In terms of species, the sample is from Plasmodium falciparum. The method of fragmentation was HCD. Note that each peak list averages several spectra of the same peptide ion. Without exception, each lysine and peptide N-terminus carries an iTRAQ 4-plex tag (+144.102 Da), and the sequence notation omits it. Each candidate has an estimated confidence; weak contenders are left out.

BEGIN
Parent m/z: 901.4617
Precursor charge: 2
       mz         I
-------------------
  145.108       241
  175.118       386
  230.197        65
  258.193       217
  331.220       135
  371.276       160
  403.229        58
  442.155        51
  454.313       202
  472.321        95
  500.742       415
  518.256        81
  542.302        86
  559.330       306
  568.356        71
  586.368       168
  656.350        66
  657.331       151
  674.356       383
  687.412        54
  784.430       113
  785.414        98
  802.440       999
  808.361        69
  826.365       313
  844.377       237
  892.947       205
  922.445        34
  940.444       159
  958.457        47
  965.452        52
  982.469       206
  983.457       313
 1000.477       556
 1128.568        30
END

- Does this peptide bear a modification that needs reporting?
  Negative.

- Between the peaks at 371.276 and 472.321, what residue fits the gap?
  The match is threonine (T): gap 101.045, residue mass 101.048.

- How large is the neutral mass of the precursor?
  The expression (m/z − 1.00728) × 2 evaluates to 1800.909 Da.

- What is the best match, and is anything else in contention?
  1. ILTNTDPNDDVERR: near certain

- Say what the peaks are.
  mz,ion
175.118,y1
331.220,y2
559.330,y4
674.356,y5
1000.477,y8
500.742,y8++
258.193,b1
371.276,b2
472.321,b3
586.368,b4
687.412,b5
802.440,b6
1128.568,b9
542.302,y4-NH3
656.350,y5-H2O
657.331,y5-NH3
982.469,y8-H2O
983.457,y8-NH3
454.313,b3-H2O
568.356,b4-H2O
784.430,b6-H2O
785.414,b6-NH3
230.197,a1
892.947,precursor-NH3++
442.155,internal-DPND
145.108,tag ion

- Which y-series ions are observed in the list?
  y1, y2, y4, y5 and y8.